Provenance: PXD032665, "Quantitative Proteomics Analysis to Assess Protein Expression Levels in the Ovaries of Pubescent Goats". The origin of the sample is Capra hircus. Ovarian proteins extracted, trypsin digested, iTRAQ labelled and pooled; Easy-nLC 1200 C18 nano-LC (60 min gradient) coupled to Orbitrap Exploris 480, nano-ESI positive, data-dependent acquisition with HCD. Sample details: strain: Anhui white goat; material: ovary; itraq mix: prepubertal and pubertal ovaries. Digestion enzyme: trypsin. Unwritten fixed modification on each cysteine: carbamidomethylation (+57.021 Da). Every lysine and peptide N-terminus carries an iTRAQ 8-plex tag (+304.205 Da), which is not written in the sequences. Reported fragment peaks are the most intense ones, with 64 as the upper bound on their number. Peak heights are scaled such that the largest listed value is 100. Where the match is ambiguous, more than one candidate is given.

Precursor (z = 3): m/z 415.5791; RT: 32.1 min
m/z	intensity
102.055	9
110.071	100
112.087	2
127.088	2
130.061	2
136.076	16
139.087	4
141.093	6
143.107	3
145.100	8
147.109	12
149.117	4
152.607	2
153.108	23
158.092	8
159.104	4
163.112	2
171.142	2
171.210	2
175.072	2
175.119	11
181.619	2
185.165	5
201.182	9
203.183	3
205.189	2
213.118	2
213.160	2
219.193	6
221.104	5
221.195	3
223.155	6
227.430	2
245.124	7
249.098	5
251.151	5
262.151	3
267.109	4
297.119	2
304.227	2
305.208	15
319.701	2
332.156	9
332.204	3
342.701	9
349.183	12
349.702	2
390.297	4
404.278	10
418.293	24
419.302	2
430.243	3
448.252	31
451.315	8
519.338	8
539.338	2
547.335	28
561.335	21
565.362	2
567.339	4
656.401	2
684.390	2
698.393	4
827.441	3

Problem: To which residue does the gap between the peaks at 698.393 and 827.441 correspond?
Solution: That is a gap of 129.048, so it matches glutamate (E) (residue mass 129.043).

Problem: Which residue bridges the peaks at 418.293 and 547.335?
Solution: Measured gap 129.042 versus residue mass 129.043: a match to glutamate (E).

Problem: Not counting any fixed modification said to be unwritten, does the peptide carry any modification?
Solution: No.

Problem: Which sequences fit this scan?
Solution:
- IEHLVSSR: 0.99

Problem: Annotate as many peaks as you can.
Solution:
110.07 imm H
448.25 y4
547.34 b2
418.29 b1
561.34 y5
349.18 y3
175.12 y1
102.06 imm E
332.16 y3-NH3
342.70 b3^2
519.34 a2
158.09 y1-NH3
245.12 y2-NH3
223.16 HL-CO internal
251.15 HL internal
249.10 EH-H2O internal
185.17 LV-CO internal
267.11 EH internal
390.30 a1
698.39 y6
430.24 y4-H2O
827.44 y7
262.15 y2
175.07 SS internal
112.09 imm R-NH3
349.70 y6^2
656.40 a3
684.39 b3
213.16 LV internal

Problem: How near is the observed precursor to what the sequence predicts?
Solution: Error -2.9 ppm vs. calculated m/z 415.5803.

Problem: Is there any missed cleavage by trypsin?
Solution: Count: 0.

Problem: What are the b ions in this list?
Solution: b1, b2 and b3.

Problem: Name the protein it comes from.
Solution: Rho GTPase-activating protein 35 (ARHGAP35, A0A452FY37), residues 570 to 577 (other genes whose proteins hold it: 1).